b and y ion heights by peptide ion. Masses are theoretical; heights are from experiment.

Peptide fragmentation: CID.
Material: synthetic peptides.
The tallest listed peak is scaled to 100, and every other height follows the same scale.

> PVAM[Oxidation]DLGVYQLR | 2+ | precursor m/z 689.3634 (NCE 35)
197.128 5 b2
268.166 11 b3
288.203 8 y2
368.211 3 y6++
415.201 12 b4
416.262 19 y3
424.753 1 y7++
482.267 2 y8++
530.228 26 b5
555.784 18 y9++
579.325 78 y4
591.303 19 y10++
640.837 7 y11++
643.312 28 b6
678.393 18 y5
700.333 5 b7
735.415 100 y6
799.402 20 b8
848.499 42 y7
962.465 7 b9
963.526 41 y8
1090.524 6 b10
1110.561 24 y9
1181.598 74 y10
1203.608 7 b11
1280.667 3 y11

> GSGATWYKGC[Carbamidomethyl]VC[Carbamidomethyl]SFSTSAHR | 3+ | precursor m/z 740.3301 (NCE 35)
273.119 4 b4
286.151 4 y5++
312.178 7 y2
329.667 10 y6++
374.167 11 b5
383.215 8 y3
403.201 4 y7++
426.206 4 b8++
446.717 13 y8++
454.717 7 b9++
470.247 24 y4
526.733 21 y9++
534.732 6 b10++
560.246 10 b6
571.295 27 y5
576.267 15 y10++
584.266 7 b11++
656.282 13 y11++
658.327 72 y6
664.282 13 b12++
684.793 30 y12++
707.798 100 b13++
723.310 83 b7
748.840 7 y13++
781.332 8 b14++
805.395 31 y7
824.848 21 b15++
830.372 63 y14++
851.405 11 b8
875.372 10 b16++
892.427 38 y8
908.426 4 b9
918.888 4 b17++
923.412 77 y15++
954.406 7 b18++
973.935 32 y16++
1009.454 6 y17++
1022.936 15 b19++
1037.965 8 y18++
1052.458 23 y9
1068.457 10 b10
1081.481 3 y19++
1151.526 4 y10
1167.525 10 b11
1311.557 3 y11
1327.556 3 b12
1368.578 3 y12

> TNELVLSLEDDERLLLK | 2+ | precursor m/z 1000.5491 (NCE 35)
345.140 11 b3
373.281 4 y3
458.225 17 b4
486.365 5 y4
557.293 15 b5
622.348 2 y10++
642.466 20 y5
665.864 3 y11++
670.377 11 b6
722.406 21 y12++
757.409 17 b7
771.509 68 y6
814.412 10 b14++
828.483 23 y14++
870.493 14 b8
886.536 43 y7
893.004 15 y15++
927.496 4 b16++
950.025 4 y16++
1114.563 5 b10
1130.605 51 y9
1229.590 5 b11
1243.689 41 y10
1330.721 100 y11
1358.632 2 b12
1443.805 78 y12
1514.733 9 b13
1542.874 22 y13
1627.817 9 b14
1655.958 4 y14
1740.901 30 b15
1785.000 1 y15
1853.985 16 b16

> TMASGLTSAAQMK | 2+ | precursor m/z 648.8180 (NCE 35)
233.095 18 b2
278.153 9 y2
304.133 11 b3
391.165 8 b4
406.212 16 y3
448.186 7 b5
453.739 1 y9++
477.249 34 y4
497.255 3 y10++
532.774 42 y11++
548.286 25 y5
561.270 27 b6
598.294 6 y12++
635.318 56 y6
662.318 9 b7
736.366 100 y7
749.350 7 b8
820.387 11 b9
849.450 24 y8
891.424 11 b10
906.471 48 y9
993.503 56 y10
1019.483 14 b11
1064.541 85 y11
1150.523 10 b12

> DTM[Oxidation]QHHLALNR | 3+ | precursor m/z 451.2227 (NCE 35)
175.119 10 y1
201.627 7 y3++
217.082 10 b2
293.687 10 y5++
362.217 23 y6++
364.117 7 b3
383.650 13 b6++
402.246 33 y3
440.193 80 b7++
473.283 53 y4
475.711 10 b8++
492.176 7 b4
494.775 17 y8++
532.253 7 b9++
568.293 100 y9++
586.367 33 y5
589.275 7 b10++
618.817 3 y10++
723.426 7 y6
766.294 7 b6

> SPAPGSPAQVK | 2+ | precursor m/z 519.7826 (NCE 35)
185.092 9 b2
256.129 28 b3
353.182 1 b4
392.222 52 y8++
410.203 2 b5
427.740 53 y9++
445.277 1 y4
476.267 7 y10++
497.235 3 b6
542.330 10 y5
629.362 3 y6
686.383 13 y7
783.436 100 y8
793.384 2 b9
854.473 14 y9
892.452 3 b10

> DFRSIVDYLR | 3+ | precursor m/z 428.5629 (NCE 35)
175.119 6 y1
226.137 4 y3++
253.622 4 b4++
263.103 4 b2
283.650 14 y4++
288.203 15 y2
310.164 18 b5++
333.184 45 y5++
359.698 46 b6++
389.727 3 y6++
417.211 21 b7++
419.204 7 b3
451.266 28 y3
498.743 5 b8++
506.236 4 b4
511.293 12 y8++
555.285 3 b9++
566.293 100 y4
584.827 5 y9++
619.320 56 b5
665.362 26 y5
718.388 10 b6
833.415 2 b7

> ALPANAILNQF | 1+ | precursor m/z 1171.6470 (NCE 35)
408.188 2 y3
467.261 10 b5
521.272 14 y4
538.298 9 b6
634.356 31 y5
651.382 26 b7
705.393 3 y6
764.466 18 b8
819.436 5 y7
878.509 14 b9
987.526 100 y9
1006.568 51 b10

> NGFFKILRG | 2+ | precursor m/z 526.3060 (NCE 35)
172.072 3 b2
232.140 8 y2
293.705 3 y5++
319.140 57 b3
345.224 22 y3
354.197 5 b6++
367.240 8 y6++
440.774 59 y7++
458.309 51 y4
466.208 22 b4
469.285 73 y8++
488.790 100 b8++
586.404 54 y5
594.303 3 b5
707.388 8 b6
733.472 89 y6
820.472 5 b7
880.540 16 y7
937.562 3 y8

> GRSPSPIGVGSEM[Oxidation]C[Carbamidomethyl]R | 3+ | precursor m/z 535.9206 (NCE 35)
175.119 2 y1
291.653 8 b6++
306.117 2 y4++
335.150 13 y2
348.195 23 b7++
349.633 9 y5++
376.706 17 b8++
378.144 19 y6++
398.215 1 b4
426.240 100 b9++
427.678 16 y7++
454.751 48 b10++
456.189 35 y8++
482.185 14 y3
485.247 7 b5
498.267 17 b11++
512.731 5 y9++
561.258 5 y10++
562.788 15 b12++
611.228 15 y4
636.306 23 b13++
653.300 2 y12++
695.383 30 b7
696.816 10 y13++
698.260 28 y5
716.321 10 b14++
752.405 16 b8
755.281 65 y6
851.473 16 b9
854.349 4 y7
908.495 3 b10
911.371 10 y8

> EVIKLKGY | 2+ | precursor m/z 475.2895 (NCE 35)
182.081 25 y1
229.118 38 b2
239.103 50 y2
361.234 50 y6++
367.198 62 y3
384.753 25 b7++
410.768 38 y7++
480.282 38 y4
583.381 25 b5
608.377 88 y5
711.476 25 b6
721.461 100 y6
768.498 12 b7

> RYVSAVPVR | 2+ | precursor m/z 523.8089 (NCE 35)
175.119 30 y1
274.187 1 y2
289.158 1 b5++
320.172 2 b2
338.692 1 b6++
364.227 1 y7++
371.240 13 y3
387.219 3 b7++
419.240 3 b3
436.753 2 b8++
445.758 5 y8++
470.309 7 y4
506.272 28 b4
541.346 6 y5
577.309 13 b5
628.378 16 y6
676.378 100 b6
727.446 27 y7
773.430 2 b7
872.499 50 b8
890.509 44 y8

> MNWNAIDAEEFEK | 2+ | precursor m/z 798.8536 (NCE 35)
246.091 5 b2
276.155 3 y2
423.224 10 y3
432.170 12 b3
546.213 9 b4
552.266 19 y4
583.272 5 y10++
617.250 34 b5
676.312 28 y11++
681.309 17 y5
730.334 26 b6
733.333 10 y12++
752.346 26 y6
845.361 9 b7
867.373 100 y7
916.398 5 b8
980.457 88 y8
1045.441 8 b9
1051.494 41 y9
1165.537 39 y10
1174.483 6 b10
1321.552 4 b11
1351.616 26 y11
1450.594 7 b12
1465.659 2 y12

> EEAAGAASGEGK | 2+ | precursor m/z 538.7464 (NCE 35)
204.134 12 y2
259.092 8 b2
330.130 6 b3
333.177 4 y3
338.667 4 y8++
374.185 5 y9++
390.198 23 y4
401.167 7 b4
409.704 16 y10++
458.188 4 b5
474.225 4 y11++
477.230 56 y5
529.225 75 b6
548.267 96 y6
600.262 6 b7
619.305 29 y7
676.326 100 y8
687.294 5 b8
744.316 3 b9
747.363 26 y9
818.400 25 y10
873.358 4 b10